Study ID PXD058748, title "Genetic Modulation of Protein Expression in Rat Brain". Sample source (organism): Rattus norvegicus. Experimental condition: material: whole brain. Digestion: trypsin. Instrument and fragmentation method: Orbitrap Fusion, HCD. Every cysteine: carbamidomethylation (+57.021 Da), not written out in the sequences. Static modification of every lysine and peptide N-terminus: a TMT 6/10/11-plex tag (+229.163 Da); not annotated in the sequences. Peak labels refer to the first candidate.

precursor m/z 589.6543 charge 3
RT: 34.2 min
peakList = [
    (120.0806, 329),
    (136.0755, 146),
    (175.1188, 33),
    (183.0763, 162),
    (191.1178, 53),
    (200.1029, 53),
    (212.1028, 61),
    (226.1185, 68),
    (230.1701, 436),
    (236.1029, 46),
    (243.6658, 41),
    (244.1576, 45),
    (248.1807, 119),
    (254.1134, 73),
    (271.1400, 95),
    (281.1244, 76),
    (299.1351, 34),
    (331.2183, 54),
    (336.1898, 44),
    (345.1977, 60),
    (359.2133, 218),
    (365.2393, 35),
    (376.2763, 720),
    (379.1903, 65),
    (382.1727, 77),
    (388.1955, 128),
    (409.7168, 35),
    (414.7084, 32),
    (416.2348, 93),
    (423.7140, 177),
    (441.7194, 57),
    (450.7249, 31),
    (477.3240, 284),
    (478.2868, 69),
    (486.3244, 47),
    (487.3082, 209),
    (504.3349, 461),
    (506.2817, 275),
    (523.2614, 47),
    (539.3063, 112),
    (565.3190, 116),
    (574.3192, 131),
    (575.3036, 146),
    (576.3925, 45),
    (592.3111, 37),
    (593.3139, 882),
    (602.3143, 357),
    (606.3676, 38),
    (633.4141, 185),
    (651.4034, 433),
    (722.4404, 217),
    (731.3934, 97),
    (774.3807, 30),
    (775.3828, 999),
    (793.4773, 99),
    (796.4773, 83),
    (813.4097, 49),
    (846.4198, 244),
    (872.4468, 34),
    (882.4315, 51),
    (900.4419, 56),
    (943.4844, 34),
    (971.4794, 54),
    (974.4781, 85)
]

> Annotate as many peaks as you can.
  376.2763 y1
  477.3240 y2
  576.3925 y3
  633.4141 y4
  796.4773 y5
  359.2133 b1
  416.2348 b2
  602.3143 b3
  813.4097 b5
  900.4419 b6
  971.4794 b7
  882.4315 b6-H2O
  331.2183 a1
  574.3192 a3
  872.4468 a6
  943.4844 a7
  281.1244 internal-PNS-H2O
  299.1351 internal-PNS
  136.0755 imm. Y
  230.1701 whole tag

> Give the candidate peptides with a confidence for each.
  EGWPNSAYGVTK (confidence 99%)

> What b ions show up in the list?
b1, b2, b3, b5, b6 and b7.